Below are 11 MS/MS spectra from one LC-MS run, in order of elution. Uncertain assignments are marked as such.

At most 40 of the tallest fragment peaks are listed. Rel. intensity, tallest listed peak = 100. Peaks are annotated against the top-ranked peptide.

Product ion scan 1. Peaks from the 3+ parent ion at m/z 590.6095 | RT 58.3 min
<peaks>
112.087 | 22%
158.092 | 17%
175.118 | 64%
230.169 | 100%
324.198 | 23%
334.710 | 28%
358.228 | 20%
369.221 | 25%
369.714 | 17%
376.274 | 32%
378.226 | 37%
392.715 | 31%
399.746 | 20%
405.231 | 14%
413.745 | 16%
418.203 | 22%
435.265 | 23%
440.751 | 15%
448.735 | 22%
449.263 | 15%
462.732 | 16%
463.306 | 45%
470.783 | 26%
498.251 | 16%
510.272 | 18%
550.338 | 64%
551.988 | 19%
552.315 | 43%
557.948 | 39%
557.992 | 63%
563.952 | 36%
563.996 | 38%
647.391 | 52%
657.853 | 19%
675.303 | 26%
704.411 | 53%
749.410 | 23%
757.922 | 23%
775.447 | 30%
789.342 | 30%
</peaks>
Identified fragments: 175.118 -> y1 | 418.203 -> y3 | 675.303 -> y6 | 789.342 -> y7 | 358.228 -> b1 | 158.092 -> y1-NH3 | 392.715 -> b5-H3PO4 2+ | 557.948 -> p-H3PO4 3+ | 112.087 -> imm(R-NH3) | 230.169 -> whole tag
Putative peptide: (+229.16)-QSNRS(+79.97)VNGAENER
Probability: 0.60
Alternatives: (+229.16)-QS(+79.97)NRSVNGAENER, 0.40
The site of the modification is ambiguous.
Organism: Chlamydomonas reinhardtii

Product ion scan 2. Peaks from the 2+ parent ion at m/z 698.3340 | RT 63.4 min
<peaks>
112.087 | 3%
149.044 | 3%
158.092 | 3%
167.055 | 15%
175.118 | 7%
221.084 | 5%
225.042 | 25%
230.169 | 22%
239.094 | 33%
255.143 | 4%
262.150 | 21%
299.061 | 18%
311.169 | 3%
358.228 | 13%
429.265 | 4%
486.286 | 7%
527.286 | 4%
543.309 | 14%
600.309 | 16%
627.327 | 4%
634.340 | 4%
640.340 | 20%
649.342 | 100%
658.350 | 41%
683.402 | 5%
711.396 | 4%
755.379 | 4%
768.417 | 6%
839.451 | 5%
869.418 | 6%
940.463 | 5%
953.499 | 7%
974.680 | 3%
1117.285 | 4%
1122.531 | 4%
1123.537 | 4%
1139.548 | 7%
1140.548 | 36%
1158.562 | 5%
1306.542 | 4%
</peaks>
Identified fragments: 175.118 -> y1 | 262.150 -> y2 | 358.228 -> b2 | 429.265 -> b3 | 486.286 -> b4 | 543.309 -> b5 | 711.396 -> b7 | 768.417 -> b8 | 839.451 -> b9 | 953.499 -> b10 | 158.092 -> y1-NH3 | 755.379 -> y8-H3PO4 | 869.418 -> y10-H3PO4 | 940.463 -> y11-H3PO4 | 683.402 -> a7 | 649.342 -> p-H3PO4 2+ | 112.087 -> imm(R-NH3) | 230.169 -> whole tag
Putative peptide: (+229.16)-GAAGGPAGANT(+79.97)SR
Probability: 0.80
Alternatives: (+229.16)-GAAGGPAGANTS(+79.97)R, 0.15
The site of the modification is ambiguous.
Organism: Chlamydomonas reinhardtii

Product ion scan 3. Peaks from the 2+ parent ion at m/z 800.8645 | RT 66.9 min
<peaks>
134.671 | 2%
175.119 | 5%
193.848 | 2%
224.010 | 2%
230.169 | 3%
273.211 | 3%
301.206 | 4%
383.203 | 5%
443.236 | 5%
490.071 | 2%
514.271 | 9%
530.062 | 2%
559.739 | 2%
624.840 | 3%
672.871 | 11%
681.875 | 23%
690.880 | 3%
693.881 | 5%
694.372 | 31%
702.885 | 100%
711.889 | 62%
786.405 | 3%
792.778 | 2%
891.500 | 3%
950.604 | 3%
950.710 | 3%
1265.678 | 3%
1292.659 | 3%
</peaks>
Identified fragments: 175.119 -> y1 | 443.236 -> y5 | 514.271 -> y6 | 301.206 -> b1 | 273.211 -> a1 | 230.169 -> whole tag
Putative peptide: (+229.16)-AAS(+79.97)RPNT(+79.97)APGGGR
Probability: 0.90
Bonds covered: 4 of 12; Organism: Chlamydomonas reinhardtii

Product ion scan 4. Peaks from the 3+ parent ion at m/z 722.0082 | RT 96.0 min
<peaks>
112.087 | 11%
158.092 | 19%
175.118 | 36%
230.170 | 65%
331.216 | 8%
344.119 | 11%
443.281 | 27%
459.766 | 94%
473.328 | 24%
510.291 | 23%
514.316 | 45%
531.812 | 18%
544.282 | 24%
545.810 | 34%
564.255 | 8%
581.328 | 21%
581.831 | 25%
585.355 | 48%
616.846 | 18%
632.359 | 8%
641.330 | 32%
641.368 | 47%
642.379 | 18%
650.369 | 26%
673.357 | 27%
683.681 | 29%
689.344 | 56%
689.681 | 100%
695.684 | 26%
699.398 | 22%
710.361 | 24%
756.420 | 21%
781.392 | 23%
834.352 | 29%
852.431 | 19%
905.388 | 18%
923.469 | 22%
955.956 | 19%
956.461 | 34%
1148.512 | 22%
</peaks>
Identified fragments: 175.118 -> y1 | 544.282 -> y5 | 641.330 -> y6 | 443.281 -> b3 | 514.316 -> b4 | 585.355 -> b5 | 642.379 -> b6 | 699.398 -> b7 | 756.420 -> b8 | 158.092 -> y1-NH3 | 710.361 -> y7-H3PO4 | 781.392 -> y8-H3PO4 | 852.431 -> y9-H3PO4 | 923.469 -> y10-H3PO4 | 689.344 -> p-H3PO4 3+ | 112.087 -> imm(R-NH3) | 230.170 -> whole tag | 689.681 -> p-H3PO4 3+ isotope
Putative peptide: (+229.16)-AAAAAGGGGDGSAAAAS(+79.97)PPASNR
Probability: 0.99
Bonds covered: 9 of 22; Organism: Chlamydomonas reinhardtii

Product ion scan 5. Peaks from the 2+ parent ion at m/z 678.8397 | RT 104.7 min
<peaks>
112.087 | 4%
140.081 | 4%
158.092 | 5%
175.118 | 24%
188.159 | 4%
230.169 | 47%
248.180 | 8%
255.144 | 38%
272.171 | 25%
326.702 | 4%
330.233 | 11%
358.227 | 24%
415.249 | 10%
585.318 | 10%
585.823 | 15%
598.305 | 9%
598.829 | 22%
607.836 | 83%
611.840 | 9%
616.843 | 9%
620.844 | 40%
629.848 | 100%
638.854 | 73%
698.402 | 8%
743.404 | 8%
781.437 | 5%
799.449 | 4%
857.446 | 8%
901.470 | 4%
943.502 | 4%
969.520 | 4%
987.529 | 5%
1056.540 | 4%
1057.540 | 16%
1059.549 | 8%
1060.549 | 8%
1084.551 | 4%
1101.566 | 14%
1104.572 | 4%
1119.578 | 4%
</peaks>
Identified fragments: 175.118 -> y1 | 272.171 -> y2 | 358.227 -> b1 | 415.249 -> b2 | 158.092 -> y1-NH3 | 255.144 -> y2-NH3 | 743.404 -> y7-H3PO4 | 901.470 -> y9-H3PO4 | 585.318 -> b4-H3PO4 | 698.402 -> b5-H3PO4 | 799.449 -> b6-H3PO4 | 987.529 -> b8-H3PO4 | 330.233 -> a1 | 629.848 -> p-H3PO4 2+ | 112.087 -> imm(R-NH3) | 230.169 -> whole tag
Putative peptide: (+229.16)-QGTS(+79.97)LTSTPR
Probability: 0.55
Alternatives: (+229.16)-QGTSLTST(+79.97)PR, 0.20; (+229.16)-QGTSLT(+79.97)STPR, 0.15; (+229.16)-QGT(+79.97)SLTSTPR, 0.05
The site of the modification is ambiguous.
Organism: Chlamydomonas reinhardtii

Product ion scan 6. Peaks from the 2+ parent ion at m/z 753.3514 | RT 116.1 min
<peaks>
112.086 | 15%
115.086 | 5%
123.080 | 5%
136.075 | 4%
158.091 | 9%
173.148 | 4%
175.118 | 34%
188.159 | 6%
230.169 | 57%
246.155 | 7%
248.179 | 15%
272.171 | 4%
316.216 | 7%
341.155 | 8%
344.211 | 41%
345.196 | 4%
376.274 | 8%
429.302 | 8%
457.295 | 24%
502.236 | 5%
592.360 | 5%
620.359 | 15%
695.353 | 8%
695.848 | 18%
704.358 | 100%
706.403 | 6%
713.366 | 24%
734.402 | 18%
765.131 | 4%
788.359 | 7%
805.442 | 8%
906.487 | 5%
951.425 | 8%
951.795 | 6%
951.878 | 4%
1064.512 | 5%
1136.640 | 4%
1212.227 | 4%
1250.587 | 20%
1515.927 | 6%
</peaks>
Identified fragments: 175.118 -> y1 | 344.211 -> b1 | 457.295 -> b2 | 620.359 -> b3 | 734.402 -> b4 | 805.442 -> b5 | 906.487 -> b6 | 158.091 -> y1-NH3 | 502.236 -> y5-H3PO4 | 788.359 -> y8-H3PO4 | 951.425 -> y9-H3PO4 | 1064.512 -> y10-H3PO4 | 316.216 -> a1 | 429.302 -> a2 | 592.360 -> a3 | 706.403 -> a4 | 704.358 -> p-H3PO4 2+ | 112.086 -> imm(R-NH3) | 136.075 -> imm(Y) | 230.169 -> whole tag
Putative peptide: (+229.16)-NLYNATGSNS(+79.97)R
Probability: 0.60
Alternatives: (+229.16)-NLYNATGS(+79.97)NSR, 0.35
The site of the modification is ambiguous.
Organism: Chlamydomonas reinhardtii

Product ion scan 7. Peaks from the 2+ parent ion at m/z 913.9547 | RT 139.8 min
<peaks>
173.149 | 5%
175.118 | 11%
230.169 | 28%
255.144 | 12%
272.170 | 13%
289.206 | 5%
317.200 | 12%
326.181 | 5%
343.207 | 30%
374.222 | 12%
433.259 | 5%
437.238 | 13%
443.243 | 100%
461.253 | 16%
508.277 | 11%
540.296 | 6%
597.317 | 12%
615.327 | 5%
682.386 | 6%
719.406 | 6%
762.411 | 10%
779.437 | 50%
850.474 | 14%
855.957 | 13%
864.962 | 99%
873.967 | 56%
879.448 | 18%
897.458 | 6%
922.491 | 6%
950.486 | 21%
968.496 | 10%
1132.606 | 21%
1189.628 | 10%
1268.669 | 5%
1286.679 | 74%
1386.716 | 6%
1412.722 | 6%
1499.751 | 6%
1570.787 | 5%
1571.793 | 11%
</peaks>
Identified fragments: 175.118 -> y1 | 272.170 -> y2 | 343.207 -> y3 | 682.386 -> y6 | 779.437 -> y7 | 850.474 -> y8 | 1132.606 -> y11 | 1189.628 -> y12 | 1286.679 -> y13 | 317.200 -> b1 | 374.222 -> b2 | 255.144 -> y2-NH3 | 326.181 -> y3-NH3 | 762.411 -> y7-NH3 | 1268.669 -> y13-H2O | 1412.722 -> y15-H3PO4 | 443.243 -> b3-H3PO4 | 540.296 -> b4-H3PO4 | 597.317 -> b5-H3PO4 | 879.448 -> b8-H3PO4 | 950.486 -> b9-H3PO4 | 1386.716 -> b13-H3PO4 | 289.206 -> a1 | 864.962 -> p-H3PO4 2+ | 437.238 -> internal-PPLE | 508.277 -> internal-PPLEA | 230.169 -> whole tag
Putative peptide: (+229.16)-SGS(+79.97)PGPGQAPPLEAPR
Probability: 0.99
Bonds covered: 11 of 15; Organism: Chlamydomonas reinhardtii

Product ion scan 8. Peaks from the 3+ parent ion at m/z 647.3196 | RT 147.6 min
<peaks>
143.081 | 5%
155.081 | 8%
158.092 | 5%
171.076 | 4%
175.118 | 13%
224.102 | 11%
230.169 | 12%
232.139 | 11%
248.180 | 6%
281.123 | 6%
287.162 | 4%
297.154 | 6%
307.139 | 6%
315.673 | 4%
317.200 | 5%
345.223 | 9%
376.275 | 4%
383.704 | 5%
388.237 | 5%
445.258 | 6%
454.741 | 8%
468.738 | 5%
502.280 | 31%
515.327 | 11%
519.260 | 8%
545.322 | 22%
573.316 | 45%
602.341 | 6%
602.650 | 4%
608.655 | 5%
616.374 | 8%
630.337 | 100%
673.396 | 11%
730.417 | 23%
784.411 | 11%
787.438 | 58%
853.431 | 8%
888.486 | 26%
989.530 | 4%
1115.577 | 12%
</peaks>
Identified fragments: 175.118 -> y1 | 232.139 -> y2 | 345.223 -> y3 | 515.327 -> y5 | 616.374 -> y6 | 673.396 -> y7 | 730.417 -> y8 | 787.438 -> y9 | 888.486 -> y10 | 989.530 -> y11 | 317.200 -> b1 | 388.237 -> b2 | 445.258 -> b3 | 502.280 -> b4 | 573.316 -> b5 | 630.337 -> b6 | 784.411 -> b8 | 158.092 -> y1-NH3 | 1115.577 -> y13-H3PO4 | 853.431 -> b9-H3PO4 | 545.322 -> a5 | 602.341 -> a6 | 155.081 -> internal-GP | 230.169 -> whole tag
Putative peptide: (+229.16)-SAGGAGPGS(+79.97)TTGGGTGLLGR
Probability: 0.95
Bonds covered: 17 of 19; Organism: Chlamydomonas reinhardtii

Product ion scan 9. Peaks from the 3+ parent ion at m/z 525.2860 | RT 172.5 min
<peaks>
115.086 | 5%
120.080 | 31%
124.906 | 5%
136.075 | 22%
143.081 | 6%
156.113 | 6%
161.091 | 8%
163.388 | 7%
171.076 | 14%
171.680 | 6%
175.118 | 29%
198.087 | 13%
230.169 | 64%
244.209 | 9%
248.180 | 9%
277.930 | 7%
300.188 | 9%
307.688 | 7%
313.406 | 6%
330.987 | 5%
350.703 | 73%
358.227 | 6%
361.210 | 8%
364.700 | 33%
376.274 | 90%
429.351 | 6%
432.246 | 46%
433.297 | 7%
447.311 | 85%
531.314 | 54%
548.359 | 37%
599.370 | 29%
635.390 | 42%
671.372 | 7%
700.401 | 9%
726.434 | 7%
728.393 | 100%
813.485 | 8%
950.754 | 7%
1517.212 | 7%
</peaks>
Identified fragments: 376.274 -> y1 | 447.311 -> y2 | 548.359 -> y3 | 635.390 -> y4 | 361.210 -> b1 | 432.246 -> b2 | 531.314 -> b3 | 671.372 -> b5-H3PO4 | 728.393 -> b6-H3PO4 | 230.169 -> whole tag
Putative peptide: (+229.16)-MAVAS(+79.97)GLSTAK(+229.16)
Probability: 0.99
Bonds covered: 7 of 10

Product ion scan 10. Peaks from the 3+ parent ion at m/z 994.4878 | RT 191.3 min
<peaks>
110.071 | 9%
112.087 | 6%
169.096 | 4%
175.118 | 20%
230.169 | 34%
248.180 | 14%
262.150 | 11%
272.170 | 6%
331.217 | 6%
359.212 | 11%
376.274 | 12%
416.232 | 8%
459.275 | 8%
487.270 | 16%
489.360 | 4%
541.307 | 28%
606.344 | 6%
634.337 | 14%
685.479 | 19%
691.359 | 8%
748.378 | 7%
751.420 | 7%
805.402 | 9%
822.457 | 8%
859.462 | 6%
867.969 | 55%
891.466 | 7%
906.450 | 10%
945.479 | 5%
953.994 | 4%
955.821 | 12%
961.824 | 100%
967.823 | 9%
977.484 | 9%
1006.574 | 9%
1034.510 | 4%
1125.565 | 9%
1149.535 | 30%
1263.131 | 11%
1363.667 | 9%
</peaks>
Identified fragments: 175.118 -> y1 | 262.150 -> y2 | 359.212 -> b1 | 416.232 -> b2 | 487.270 -> b3 | 634.337 -> b4 | 691.359 -> b5 | 748.378 -> b6 | 805.402 -> b7 | 906.450 -> b8 | 977.484 -> b9 | 1034.510 -> b10 | 1149.535 -> b11 | 541.307 -> y5-H3PO4 | 867.969 -> y19-H3PO4 2+ | 953.994 -> y21-H3PO4 2+ | 1125.565 -> y26-H3PO4 2+ | 1263.131 -> y29-H3PO4 2+ | 331.217 -> a1 | 459.275 -> a3 | 606.344 -> a4 | 961.824 -> p-H3PO4 3+ | 112.087 -> imm(R-NH3) | 230.169 -> whole tag
Putative peptide: (+229.16)-EGAFGGGTAGDGGGGAGNLQALAARPLS(+79.97)SR
Probability: 0.75
Alternatives: (+229.16)-EGAFGGGTAGDGGGGAGNLQALAARPLSS(+79.97)R, 0.15
The site of the modification is ambiguous.
Organism: Chlamydomonas reinhardtii

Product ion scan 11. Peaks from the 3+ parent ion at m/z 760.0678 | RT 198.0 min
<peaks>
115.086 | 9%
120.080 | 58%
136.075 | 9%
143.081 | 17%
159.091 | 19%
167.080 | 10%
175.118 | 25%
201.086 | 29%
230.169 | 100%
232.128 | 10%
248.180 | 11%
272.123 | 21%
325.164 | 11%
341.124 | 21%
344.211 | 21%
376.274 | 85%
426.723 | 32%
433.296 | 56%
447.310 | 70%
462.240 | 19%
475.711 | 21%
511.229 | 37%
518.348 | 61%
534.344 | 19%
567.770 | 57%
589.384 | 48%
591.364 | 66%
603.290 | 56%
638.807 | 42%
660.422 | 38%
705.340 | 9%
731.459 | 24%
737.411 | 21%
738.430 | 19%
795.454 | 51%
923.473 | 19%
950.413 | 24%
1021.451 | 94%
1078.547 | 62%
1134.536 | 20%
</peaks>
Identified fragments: 376.274 -> y1 | 447.310 -> y2 | 518.348 -> y3 | 589.384 -> y4 | 660.422 -> y5 | 731.459 -> y6 | 344.211 -> b1 | 950.413 -> b6 | 1021.451 -> b7 | 1134.536 -> b8 | 737.411 -> b5-H3PO4 | 923.473 -> b7-H3PO4 | 272.123 -> internal-AAE | 230.169 -> whole tag
Putative peptide: (+229.16)-NPNS(+79.97)IDAIAAAEAAAAAAK(+229.16)
Probability: 0.99
Bonds covered: 10 of 18; Organism: Chlamydomonas reinhardtii

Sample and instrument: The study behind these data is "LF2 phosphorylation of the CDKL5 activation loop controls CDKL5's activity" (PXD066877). The material is from Chlamydomonas reinhardtii. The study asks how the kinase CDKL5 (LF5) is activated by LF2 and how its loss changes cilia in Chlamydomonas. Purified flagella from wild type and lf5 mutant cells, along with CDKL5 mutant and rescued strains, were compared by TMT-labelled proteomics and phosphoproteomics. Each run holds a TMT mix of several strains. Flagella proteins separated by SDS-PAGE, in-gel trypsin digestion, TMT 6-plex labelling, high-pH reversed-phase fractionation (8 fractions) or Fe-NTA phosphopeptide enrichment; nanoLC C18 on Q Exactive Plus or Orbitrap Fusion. Sample conditions: method: TMT 6-plex, Q Exactive Plus. For digestion, trypsin was used. MS2 fragmentation method: HCD.